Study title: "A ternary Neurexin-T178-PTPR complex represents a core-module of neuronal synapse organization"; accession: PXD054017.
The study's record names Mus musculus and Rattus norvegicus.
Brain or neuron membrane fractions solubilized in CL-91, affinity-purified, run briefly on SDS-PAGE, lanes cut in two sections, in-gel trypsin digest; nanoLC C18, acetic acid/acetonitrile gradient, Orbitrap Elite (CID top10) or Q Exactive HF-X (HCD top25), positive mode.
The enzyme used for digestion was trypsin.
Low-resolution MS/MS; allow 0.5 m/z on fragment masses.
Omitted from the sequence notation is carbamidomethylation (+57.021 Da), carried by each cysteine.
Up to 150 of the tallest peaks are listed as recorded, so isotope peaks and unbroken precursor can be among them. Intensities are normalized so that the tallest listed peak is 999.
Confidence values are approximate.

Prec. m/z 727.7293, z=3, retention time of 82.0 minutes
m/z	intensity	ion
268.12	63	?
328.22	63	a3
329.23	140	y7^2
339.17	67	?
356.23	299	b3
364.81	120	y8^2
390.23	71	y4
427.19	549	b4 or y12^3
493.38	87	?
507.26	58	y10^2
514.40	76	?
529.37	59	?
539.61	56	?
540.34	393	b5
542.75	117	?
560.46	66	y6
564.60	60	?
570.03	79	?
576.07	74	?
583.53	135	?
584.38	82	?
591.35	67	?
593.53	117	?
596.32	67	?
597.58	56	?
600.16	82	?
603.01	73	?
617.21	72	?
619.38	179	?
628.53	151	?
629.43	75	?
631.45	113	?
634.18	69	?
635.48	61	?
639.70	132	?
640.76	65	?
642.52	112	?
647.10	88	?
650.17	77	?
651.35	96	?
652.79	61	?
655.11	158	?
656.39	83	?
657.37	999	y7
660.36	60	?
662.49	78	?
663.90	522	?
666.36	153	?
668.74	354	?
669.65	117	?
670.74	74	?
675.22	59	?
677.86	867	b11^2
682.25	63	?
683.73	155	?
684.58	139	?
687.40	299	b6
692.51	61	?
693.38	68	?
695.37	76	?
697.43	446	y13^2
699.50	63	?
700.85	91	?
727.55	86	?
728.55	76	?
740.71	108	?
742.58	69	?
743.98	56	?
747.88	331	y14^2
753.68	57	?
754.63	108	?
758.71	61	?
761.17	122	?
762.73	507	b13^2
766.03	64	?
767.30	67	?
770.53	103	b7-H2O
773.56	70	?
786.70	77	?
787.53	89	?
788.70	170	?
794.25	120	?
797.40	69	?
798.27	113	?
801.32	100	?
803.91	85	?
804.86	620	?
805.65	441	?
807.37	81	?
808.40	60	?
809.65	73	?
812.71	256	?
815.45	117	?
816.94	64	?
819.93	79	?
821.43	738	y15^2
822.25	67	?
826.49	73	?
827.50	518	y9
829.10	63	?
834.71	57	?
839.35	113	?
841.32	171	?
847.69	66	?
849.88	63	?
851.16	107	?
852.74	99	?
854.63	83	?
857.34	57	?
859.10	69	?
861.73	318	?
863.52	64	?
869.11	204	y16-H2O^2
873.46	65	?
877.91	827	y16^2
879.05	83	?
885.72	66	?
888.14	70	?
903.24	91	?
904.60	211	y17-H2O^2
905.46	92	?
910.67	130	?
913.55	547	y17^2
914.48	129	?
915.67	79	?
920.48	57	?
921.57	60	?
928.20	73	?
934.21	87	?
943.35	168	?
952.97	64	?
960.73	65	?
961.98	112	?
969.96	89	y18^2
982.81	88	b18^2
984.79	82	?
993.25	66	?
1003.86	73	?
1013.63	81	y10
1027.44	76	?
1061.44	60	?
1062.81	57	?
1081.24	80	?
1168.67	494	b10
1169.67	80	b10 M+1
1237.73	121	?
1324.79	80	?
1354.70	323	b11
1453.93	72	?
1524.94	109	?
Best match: (+27.99)-TLLALFTDHQWVAPAVATAK
Reliability: 85%
Chemical formula: C102H157N25O28
Calculated mass: 2180.1630 Da
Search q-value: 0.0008
Observed mass: 2180.166 Da
Residues whose order the peaks leave open: T1-L2, D8-Q10, A15-V16, A17-T18, A19-K20